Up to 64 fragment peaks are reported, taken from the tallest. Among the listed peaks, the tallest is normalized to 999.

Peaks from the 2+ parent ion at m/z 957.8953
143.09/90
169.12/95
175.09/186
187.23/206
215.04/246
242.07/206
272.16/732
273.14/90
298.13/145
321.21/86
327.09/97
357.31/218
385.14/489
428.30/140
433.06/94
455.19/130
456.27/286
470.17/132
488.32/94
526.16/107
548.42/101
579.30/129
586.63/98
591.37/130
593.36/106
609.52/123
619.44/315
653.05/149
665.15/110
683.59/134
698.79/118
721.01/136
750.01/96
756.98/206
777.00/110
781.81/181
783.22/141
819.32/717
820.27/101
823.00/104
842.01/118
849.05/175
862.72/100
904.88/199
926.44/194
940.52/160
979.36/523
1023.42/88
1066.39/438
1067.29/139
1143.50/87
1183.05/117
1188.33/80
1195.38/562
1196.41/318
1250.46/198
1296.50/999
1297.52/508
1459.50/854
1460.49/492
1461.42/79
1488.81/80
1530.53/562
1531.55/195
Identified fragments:
- 175.09: y1 +R
- 433.06: y3 +T[+27.9949]E
- 593.36: y4 +C[+57.0215]
- 819.32: y6 +PE
- 979.36: y7 +C[+57.0215]
- 1066.39: y8 +S
- 1195.38: y9 +E
- 1296.50: y10 +T
- 1459.50: y11 +Y
- 1530.53: y12 +A
- 215.04: b2 +DV
- 272.16: b3 +G
- 385.14: b4 +L
- 456.27: b5 +A
- 619.44: b6 +Y
- 842.01: y14-H2O(2+)
- 187.23: a2
- 428.30: a5
- 591.37: a6
- 820.27: y6 iso1
- 1067.29: y8 iso1
- 1196.41: y9 iso1
- 1297.52: y10 iso1
- 1460.49: y11 iso1
- 1531.55: y12 iso1
Peptide call: DVGLAYTESC[+57.0215]PEC[+57.0215]T[+27.9949]ER (prob. 85%); else something else (prob. 15%)
Monoisotopic mass: 1913.7771 Da | Mass error: -0.6 ppm | Share of listed intensity explained: 65% | From protein: Vitellogenin 7 precursor (vtg7, A3KMS4) | Position in protein: 195-210 | Organism: Danio rerio | Order taken from the database: D1-V2, P11-E12, T14-E15

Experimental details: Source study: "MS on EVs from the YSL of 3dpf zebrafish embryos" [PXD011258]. Source organism: Danio rerio. The study characterises extracellular vesicles (exosomes) in zebrafish using CD63-pHluorin as a marker. EVs from cultured zebrafish fibroblasts were profiled first. Then EVs from dissociated 3 dpf embryos expressing CD63-pHluorin in the yolk syncytial layer were enriched by GFP-trap and compared with a background pull-down from non-expressing control embryos. Sample details: material: extracellular vesicles. The enzyme used for digestion was trypsin. The peptide ions were fragmented by HCD; the mass spectrometer was LTQ Orbitrap. Fragment masses are of low resolution, good to about 0.5 m/z.